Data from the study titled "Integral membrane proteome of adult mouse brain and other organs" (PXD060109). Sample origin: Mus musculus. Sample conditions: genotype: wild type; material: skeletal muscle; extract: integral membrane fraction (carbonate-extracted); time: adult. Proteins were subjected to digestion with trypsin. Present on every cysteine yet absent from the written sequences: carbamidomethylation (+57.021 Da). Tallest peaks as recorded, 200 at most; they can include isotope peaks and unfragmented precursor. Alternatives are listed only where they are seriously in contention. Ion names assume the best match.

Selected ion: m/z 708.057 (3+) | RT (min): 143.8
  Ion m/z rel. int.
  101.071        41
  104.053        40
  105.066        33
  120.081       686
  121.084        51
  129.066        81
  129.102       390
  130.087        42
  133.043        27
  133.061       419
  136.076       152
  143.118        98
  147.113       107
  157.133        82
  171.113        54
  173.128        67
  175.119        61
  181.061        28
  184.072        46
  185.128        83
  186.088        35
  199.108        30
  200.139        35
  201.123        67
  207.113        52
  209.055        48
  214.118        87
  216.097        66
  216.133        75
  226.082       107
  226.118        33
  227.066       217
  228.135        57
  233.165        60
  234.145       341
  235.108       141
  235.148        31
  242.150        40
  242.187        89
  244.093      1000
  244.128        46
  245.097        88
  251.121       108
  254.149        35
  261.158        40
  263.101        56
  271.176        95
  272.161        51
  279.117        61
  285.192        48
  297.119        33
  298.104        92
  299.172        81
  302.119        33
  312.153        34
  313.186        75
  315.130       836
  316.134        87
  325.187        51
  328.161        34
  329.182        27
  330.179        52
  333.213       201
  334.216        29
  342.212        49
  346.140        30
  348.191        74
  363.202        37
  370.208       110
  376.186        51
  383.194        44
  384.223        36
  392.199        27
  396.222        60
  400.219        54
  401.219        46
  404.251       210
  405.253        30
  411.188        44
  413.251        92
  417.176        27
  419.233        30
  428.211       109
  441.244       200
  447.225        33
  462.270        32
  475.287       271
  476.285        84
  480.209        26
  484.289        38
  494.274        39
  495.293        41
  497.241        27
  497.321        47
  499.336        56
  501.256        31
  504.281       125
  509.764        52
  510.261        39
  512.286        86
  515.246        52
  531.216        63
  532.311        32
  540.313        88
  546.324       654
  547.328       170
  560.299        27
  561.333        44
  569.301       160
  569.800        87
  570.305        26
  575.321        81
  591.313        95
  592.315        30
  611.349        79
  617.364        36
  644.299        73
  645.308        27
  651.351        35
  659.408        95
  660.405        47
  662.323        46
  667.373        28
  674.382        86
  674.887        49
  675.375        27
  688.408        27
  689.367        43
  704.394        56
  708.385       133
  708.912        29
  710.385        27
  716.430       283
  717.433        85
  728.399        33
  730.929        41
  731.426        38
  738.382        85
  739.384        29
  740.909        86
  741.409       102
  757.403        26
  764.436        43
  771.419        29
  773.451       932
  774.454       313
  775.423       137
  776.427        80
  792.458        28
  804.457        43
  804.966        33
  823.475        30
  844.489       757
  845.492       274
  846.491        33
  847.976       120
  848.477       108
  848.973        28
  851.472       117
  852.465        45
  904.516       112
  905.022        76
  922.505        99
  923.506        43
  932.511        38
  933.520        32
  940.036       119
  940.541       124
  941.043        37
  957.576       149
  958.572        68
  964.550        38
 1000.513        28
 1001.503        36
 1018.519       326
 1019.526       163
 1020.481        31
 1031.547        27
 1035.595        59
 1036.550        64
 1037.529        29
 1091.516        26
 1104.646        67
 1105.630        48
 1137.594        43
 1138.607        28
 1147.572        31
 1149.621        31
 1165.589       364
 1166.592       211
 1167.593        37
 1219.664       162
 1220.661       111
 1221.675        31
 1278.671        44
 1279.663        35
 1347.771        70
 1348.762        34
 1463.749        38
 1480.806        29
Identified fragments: y1 (147.113), y2 (234.145), y3 (333.213), y4 (404.251), y5 (475.287), y6 (546.324), y7 (659.408), y8 (716.430), y9 (773.451), y10 (844.489), y11 (957.576), y12 (1104.646), y13 (1219.664), y14 (1347.771), y14 2+ (674.382), y15 2+ (730.929), y16 2+ (804.457), y17 2+ (847.976), y18 2+ (904.516), y19 2+ (940.036), b2 (244.093), b3 (315.130), b4 (428.211), b5 (515.246), b9 (1018.519), b9 2+ (509.764), b10 (1165.589), b11 (1278.671), b14 (1463.749), y1-H2O (129.102), y1-NH3 (130.087), y2-H2O (216.133), b2-H2O (226.082), b2-NH3 (227.066), b3-H2O (297.119), b3-NH3 (298.104), b4-NH3 (411.188), b6-H2O (644.299), b9-H2O (1000.513), b9-NH3 2+ (501.256), b10-H2O (1147.572), a2 (216.097), a4 (400.219), a10 (1137.594), internal AG (129.066), internal GI-CO (143.118), internal AL-CO (157.133), internal GI (171.113), internal LS-CO (173.128), internal AL (185.128), internal AGG (186.088), internal LS (201.123), internal SF-CO (207.113), internal AAA (214.118), internal GGI (228.135), internal FL-CO (233.165), internal SF (235.108), internal LAG (242.150), internal LK (242.187), internal KD (244.128), internal ALS-H2O (254.149), internal FL (261.158), internal DF (263.101), internal ALS (272.161), internal LAGG (299.172), internal QAL (313.186), internal AAVS (329.182), internal LSF-H2O (330.179), internal LSF (348.191), internal DFL (376.186), internal DFLA (447.225), internal SFLK (476.285), internal FLKD (504.281), imm(Q) (101.071), imm(F) (120.081), imm(F) isotope (121.084), y2 isotope (235.148), b2 isotope (245.097), b3 isotope (316.134), y3 isotope (334.216), y4 isotope (405.253), b9 2+ isotope (510.261), y6 isotope (547.328), b6-H2O isotope (645.308), y7 isotope (660.405), y14 2+ isotope (674.887), y8 isotope (717.433), y15 2+ isotope (731.426), y9 isotope (774.454), y16 2+ isotope (804.966), y10 isotope (845.492), y10 2nd isotope (846.491), y17 2+ isotope (848.477), y17 2+ 2nd isotope (848.973), y18 2+ isotope (905.022), y19 2+ isotope (940.541), y19 2+ 2nd isotope (941.043), y11 isotope (958.572), b9 isotope (1019.526), a10 isotope (1138.607), b10 isotope (1166.592), b10 2nd isotope (1167.593), y13 isotope (1220.661), y13 2nd isotope (1221.675)
Hits:
1) DQALSFLKDFLAGGIAAAVSK | confident
Theoretical neutral mass: 2121.1470 Da
Protein's organism: Mus musculus
Specificity: one end was not made by the enzyme
Order taken from the database: D1-Q2